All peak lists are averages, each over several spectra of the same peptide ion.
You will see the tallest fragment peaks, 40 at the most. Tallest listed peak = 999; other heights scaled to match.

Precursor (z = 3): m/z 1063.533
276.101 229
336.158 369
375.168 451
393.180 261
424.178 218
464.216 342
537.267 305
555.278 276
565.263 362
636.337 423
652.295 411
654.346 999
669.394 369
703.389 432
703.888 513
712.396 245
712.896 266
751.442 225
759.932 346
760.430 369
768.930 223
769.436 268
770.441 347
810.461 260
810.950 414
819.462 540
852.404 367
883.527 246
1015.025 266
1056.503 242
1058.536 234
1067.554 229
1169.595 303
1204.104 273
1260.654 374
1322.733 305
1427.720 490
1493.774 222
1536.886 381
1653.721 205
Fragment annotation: 336.158: y3, 393.180: y4, 464.216: y5, 565.263: y6, 652.295: y7, 852.404: y9, 1056.503: y11, 555.278: b6, 654.346: b7, 1322.733: b13, 712.396: b14^2, 1536.886: b15, 768.930: b15^2, 819.462: b16^2, 375.168: y4-H2O, 424.178: b5-H2O, 537.267: b6-H2O, 636.337: b7-H2O, 703.389: b14-H2O^2, 703.888: b14-NH3^2, 759.932: b15-H2O^2, 760.430: b15-NH3^2, 810.461: b16-H2O^2, 810.950: b16-NH3^2, 1015.025: b19-NH3^2, 1058.536: b20-NH3^2, 1204.104: b23-NH3^2, 1260.654: b24-NH3^2, 276.101: int GMS, 712.896: b14^2 13C, 769.436: b15^2 13C
ID: ESGPALVKPTQTLTLTC[Carbamidomethyl]TFSGFSLSTAGMSV
Chance of being right: 90%
Not ruled out: none close
Modified residues: carbamidomethylation on C17
Calculated monoisotopic mass: 3187.5781 Da

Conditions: Dissociation method: HCD.